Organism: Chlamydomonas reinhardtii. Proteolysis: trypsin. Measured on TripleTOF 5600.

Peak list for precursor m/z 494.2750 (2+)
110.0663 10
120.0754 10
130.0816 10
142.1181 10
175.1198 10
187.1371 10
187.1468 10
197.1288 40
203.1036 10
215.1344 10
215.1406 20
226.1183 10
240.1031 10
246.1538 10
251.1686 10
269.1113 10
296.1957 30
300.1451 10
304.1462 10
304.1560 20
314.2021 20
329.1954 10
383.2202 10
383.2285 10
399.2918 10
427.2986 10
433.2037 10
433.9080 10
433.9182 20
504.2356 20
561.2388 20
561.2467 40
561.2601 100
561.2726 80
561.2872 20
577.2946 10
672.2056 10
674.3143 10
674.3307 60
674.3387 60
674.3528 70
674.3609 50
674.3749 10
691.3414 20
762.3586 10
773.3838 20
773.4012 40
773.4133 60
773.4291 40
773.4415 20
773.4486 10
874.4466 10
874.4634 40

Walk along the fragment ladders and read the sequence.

The precursor ion (m/z 494.2750, charge 2+) has a neutral mass of 986.535 Da.

Reading from the C-terminal end, the y series starts at water plus a proton (19.018):
y1 175.1198: +156.1020 = R
y2 304.1560: +129.0362 = E
y3 433.2037: +129.0477 = E
y4 504.2356: +71.0319 = A
y5 561.2601: +57.0245 = G
y6 674.3528: +113.0927 = L/I
y7 773.4133: +99.0605 = V
y8 874.4634: +101.0501 = T
Going from the last y ion to the whole peptide (MH+): 113.08 = L/I

We read the b series from the N-terminus, starting from a proton (1.007):
b2 215.1406: +214.1333 = a gap that may be L/I + T (this step gives no order)
b3 314.2021: +99.0615 = V
b4 427.2986: +113.0965 = L/I

The peptide in the match is LTVLGAEER, at 986.540 Da by calculation. Telling L from I takes more than these masses.

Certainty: high
Interpreted peaks: 175.1198 [y1], 187.1468 [a2], 197.1288 [b2-H2O], 215.1406 [b2], 296.1957 [b3-H2O], 304.1560 [y2], 314.2021 [b3], 427.2986 [b4], 433.2037 [y3], 504.2356 [y4], 561.2601 [y5], 674.3528 [y6], 773.4133 [y7], 874.4634 [y8]